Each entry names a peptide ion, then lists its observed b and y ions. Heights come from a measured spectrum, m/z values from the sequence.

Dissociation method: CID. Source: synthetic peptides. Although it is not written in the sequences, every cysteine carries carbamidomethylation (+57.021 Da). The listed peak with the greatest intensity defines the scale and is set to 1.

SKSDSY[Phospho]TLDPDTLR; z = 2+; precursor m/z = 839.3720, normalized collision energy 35
(303.17 : 0.01) [b3],
(389.25 : 0.14) [y3],
(418.19 : 0.05) [b4],
(505.23 : 0.03) [b5],
(539.21 : 0.01) [b9++],
(587.74 : 0.01) [b10++],
(601.33 : 1.00) [y5],
(645.25 : 0.01) [b11++],
(688.29 : 0.01) [y11++],
(695.77 : 0.01) [b12++],
(716.36 : 0.10) [y6],
(731.81 : 0.03) [y12++],
(748.25 : 0.04) [b6],
(752.32 : 0.07) [b13++],
(795.86 : 0.05) [y13++],
(930.49 : 0.08) [y8],
(962.39 : 0.08) [b8],
(1077.41 : 0.71) [b9],
(1173.52 : 0.03) [y9],
(1174.47 : 0.01) [b10],
(1260.55 : 0.08) [y10],
(1289.49 : 0.06) [b11],
(1375.58 : 0.04) [y11],
(1390.54 : 0.02) [b12],
(1462.61 : 0.12) [y12],
(1503.63 : 0.03) [b13]

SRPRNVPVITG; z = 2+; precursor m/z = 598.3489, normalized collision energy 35
(177.09 : 0.04) [y2],
(244.14 : 0.19) [b2],
(290.17 : 0.06) [y3],
(306.17 : 0.08) [b5++],
(341.19 : 0.13) [b3],
(355.71 : 0.08) [b6++],
(389.24 : 0.02) [y4],
(404.23 : 0.11) [b7++],
(428.26 : 0.03) [y8++],
(453.77 : 0.66) [b8++],
(476.78 : 0.04) [y9++],
(486.29 : 0.20) [y5],
(497.29 : 0.15) [b4],
(510.31 : 0.62) [b9++],
(554.83 : 0.38) [y10++],
(560.83 : 0.53) [b10++],
(585.36 : 0.06) [y6],
(611.34 : 0.08) [b5],
(699.40 : 0.06) [y7],
(710.41 : 0.19) [b6],
(807.46 : 0.03) [b7],
(855.50 : 0.01) [y8],
(906.53 : 0.11) [b8],
(952.56 : 1.00) [y9],
(1019.61 : 0.04) [b9]

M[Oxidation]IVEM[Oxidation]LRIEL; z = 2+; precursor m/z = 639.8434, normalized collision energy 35
(261.14 : 0.16) [y2],
(360.20 : 0.19) [b3],
(374.23 : 0.06) [y3],
(453.23 : 0.09) [b7++],
(489.24 : 0.05) [b4],
(509.77 : 0.22) [b8++],
(530.33 : 0.20) [y4],
(566.33 : 0.02) [y9++],
(574.30 : 1.00) [b9++],
(643.41 : 0.01) [y5],
(749.36 : 0.09) [b6],
(790.45 : 0.08) [y6],
(905.46 : 0.17) [b7],
(919.49 : 0.30) [y7],
(1018.56 : 0.53) [y8],
(1147.58 : 0.01) [b9]

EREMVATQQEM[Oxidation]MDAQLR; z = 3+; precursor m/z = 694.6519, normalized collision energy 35
(244.15 : 0.03) [y4++],
(286.15 : 0.05) [b2],
(288.20 : 0.27) [y2],
(301.67 : 0.03) [y5++],
(323.15 : 0.03) [b5++],
(358.67 : 0.06) [b6++],
(367.19 : 0.05) [y6++],
(409.20 : 0.09) [b7++],
(415.19 : 0.06) [b3],
(416.26 : 0.33) [y3],
(440.70 : 0.22) [y7++],
(473.23 : 0.12) [b8++],
(487.30 : 0.48) [y4],
(505.23 : 0.17) [y8++],
(537.26 : 0.25) [b9++],
(546.23 : 0.20) [b4],
(569.26 : 0.38) [y9++],
(601.78 : 0.34) [b10++],
(602.33 : 1.00) [y5],
(633.28 : 0.38) [y10++],
(645.30 : 0.66) [b5],
(675.29 : 0.39) [b11++],
(683.81 : 0.45) [y11++],
(716.34 : 0.45) [b6],
(719.33 : 0.53) [y12++],
(733.37 : 0.66) [y6],
(740.82 : 0.06) [b12++],
(768.86 : 0.08) [y13++],
(798.33 : 0.34) [b13++],
(817.39 : 0.41) [b7],
(834.38 : 0.28) [y14++],
(880.40 : 0.62) [y7],
(897.88 : 0.34) [b15++],
(898.90 : 0.22) [y15++],
(945.45 : 0.53) [b8],
(954.42 : 0.42) [b16++],
(976.95 : 0.05) [y16++],
(1009.44 : 0.45) [y8],
(1073.50 : 0.16) [b9],
(1137.50 : 0.23) [y9],
(1202.55 : 0.08) [b10],
(1349.58 : 0.02) [b11]

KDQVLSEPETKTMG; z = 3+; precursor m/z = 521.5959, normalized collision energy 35
(207.08 : 0.01) [y2],
(292.67 : 0.03) [b5++],
(336.19 : 0.02) [b6++],
(372.19 : 0.02) [b3],
(382.19 : 1.00) [y7++],
(400.71 : 0.06) [b7++],
(436.22 : 0.02) [y4],
(446.71 : 0.03) [y8++],
(449.24 : 0.02) [b8++],
(471.26 : 0.05) [b4],
(490.22 : 0.02) [y9++],
(537.27 : 0.06) [y5],
(546.77 : 0.02) [y10++],
(564.28 : 0.02) [b10++],
(584.34 : 0.13) [b5],
(628.33 : 0.04) [b11++],
(660.33 : 0.02) [y12++],
(666.31 : 0.02) [y6],
(671.37 : 0.07) [b6],
(678.85 : 0.33) [b12++],
(717.84 : 0.02) [y13++],
(744.37 : 0.24) [b13++],
(763.37 : 0.21) [y7],
(800.41 : 0.44) [b7]

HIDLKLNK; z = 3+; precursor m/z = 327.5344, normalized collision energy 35
(147.11 : 0.01) [y1],
(251.15 : 0.02) [b2],
(308.21 : 1.00) [y5++],
(366.18 : 0.48) [b3],
(374.24 : 0.08) [y3],
(422.27 : 0.01) [y7++],
(479.26 : 0.01) [b4],
(502.33 : 0.01) [y4]

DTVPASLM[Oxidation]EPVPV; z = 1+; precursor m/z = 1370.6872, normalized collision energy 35
(540.30 : 0.02) [y5],
(684.36 : 0.02) [b7],
(687.34 : 0.08) [y6],
(800.42 : 0.03) [y7],
(831.39 : 0.06) [b8],
(887.45 : 0.10) [y8],
(960.43 : 0.40) [b9],
(1055.54 : 0.97) [y10],
(1057.49 : 0.06) [b10],
(1154.61 : 0.08) [y11],
(1156.56 : 1.00) [b11],
(1253.61 : 0.07) [b12],
(1255.66 : 0.01) [y12]

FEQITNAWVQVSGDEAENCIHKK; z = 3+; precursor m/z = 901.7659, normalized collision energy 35
(277.12 : 0.02) [b2],
(405.18 : 0.11) [b3],
(500.26 : 0.01) [y8++],
(518.26 : 0.06) [b4],
(619.31 : 0.07) [b5],
(650.80 : 0.03) [y11++],
(685.38 : 0.02) [y5],
(694.32 : 0.05) [y12++],
(733.35 : 0.03) [b6],
(743.85 : 0.03) [y13++],
(799.42 : 0.06) [y6],
(804.39 : 0.23) [b7],
(807.88 : 0.11) [y14++],
(857.41 : 0.27) [y15++],
(928.47 : 0.01) [y7],
(950.45 : 0.43) [y16++],
(985.97 : 0.26) [y17++],
(990.47 : 0.02) [b8],
(1042.99 : 0.46) [y18++],
(1089.54 : 0.02) [b9],
(1093.52 : 1.00) [y19++],
(1128.55 : 0.02) [y9],
(1150.06 : 0.47) [y20++],
(1214.09 : 0.30) [y21++],
(1215.04 : 0.16) [b21++],
(1217.59 : 0.01) [b10],
(1243.57 : 0.02) [y10],
(1279.09 : 0.02) [b22++],
(1316.66 : 0.01) [b11]

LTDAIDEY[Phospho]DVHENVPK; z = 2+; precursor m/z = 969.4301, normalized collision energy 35
(330.17 : 0.07) [b3],
(343.23 : 0.04) [y3],
(401.20 : 0.14) [b4],
(457.28 : 0.09) [y4],
(469.24 : 0.05) [y8++],
(514.29 : 0.14) [b5],
(586.32 : 0.17) [y5],
(629.31 : 0.11) [b6],
(655.28 : 0.04) [y10++],
(676.77 : 0.03) [b11++],
(712.79 : 0.15) [y11++],
(723.38 : 0.54) [y6],
(741.30 : 0.09) [b12++],
(758.36 : 0.07) [b7],
(769.33 : 0.25) [y12++],
(798.32 : 0.05) [b13++],
(804.85 : 0.28) [y13++],
(822.45 : 0.34) [y7],
(847.85 : 0.16) [b14++],
(862.36 : 0.27) [y14++],
(896.38 : 0.18) [b15++],
(912.89 : 0.11) [y15++],
(937.47 : 0.76) [y8],
(1001.39 : 0.07) [b8],
(1116.41 : 0.12) [b9],
(1180.50 : 0.36) [y9],
(1215.48 : 0.10) [b10],
(1309.55 : 0.22) [y10],
(1352.54 : 0.22) [b11],
(1424.57 : 1.00) [y11],
(1481.58 : 0.17) [b12],
(1537.66 : 0.10) [y12],
(1595.63 : 0.10) [b13],
(1608.69 : 0.02) [y13],
(1694.69 : 0.65) [b14],
(1723.72 : 0.01) [y14]